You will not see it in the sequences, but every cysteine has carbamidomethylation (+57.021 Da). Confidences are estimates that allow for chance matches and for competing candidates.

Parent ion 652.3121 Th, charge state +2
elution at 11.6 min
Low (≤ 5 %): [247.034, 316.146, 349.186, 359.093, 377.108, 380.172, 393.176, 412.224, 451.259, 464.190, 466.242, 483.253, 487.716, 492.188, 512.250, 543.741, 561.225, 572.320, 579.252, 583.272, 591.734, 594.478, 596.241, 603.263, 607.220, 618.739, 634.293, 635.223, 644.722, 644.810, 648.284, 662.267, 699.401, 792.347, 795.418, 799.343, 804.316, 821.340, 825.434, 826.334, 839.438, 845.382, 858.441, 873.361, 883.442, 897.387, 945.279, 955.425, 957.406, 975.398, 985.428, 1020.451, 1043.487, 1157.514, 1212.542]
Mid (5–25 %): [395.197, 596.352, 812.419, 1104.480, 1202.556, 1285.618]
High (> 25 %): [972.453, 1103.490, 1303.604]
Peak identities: 412.224 y3+; 596.352 y5+; 812.419 y7+; 972.453 y8+; 1103.490 y9+; 1202.556 y10+; 492.188 b4+; 607.220 b5+; 821.340 b7+; 1020.451 b9+; 1157.514 b10+; 579.252 b10++; 395.197 y3-NH3+; 466.242 y4-NH3+; 955.425 y8-NH3+; 543.741 y9-NH3++; 1303.604 parent+; 377.108 int(CDT)
Call: TVMCDTLAQHK 99%
Modified residues: only the fixed ones; Formula: C53H90N16O18S2; Precursor error: +2.8 ppm; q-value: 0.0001; Source protein: Aminotransferase class I/classII large domain-containing protein (PDIGIT_LOCUS2766, A0A9W4U657); Observed mass: 1302.610 Da; Peptide ends: one end was not made by the enzyme; Residues whose order the peaks leave open: none

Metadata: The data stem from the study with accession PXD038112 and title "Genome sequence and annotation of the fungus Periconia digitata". The material is from Periconia digitata. Experimental condition: strain: Y3 (CNCM I-4278); material: mycelium. Protease used: trypsin. Analysis was carried out on timsTOF Pro.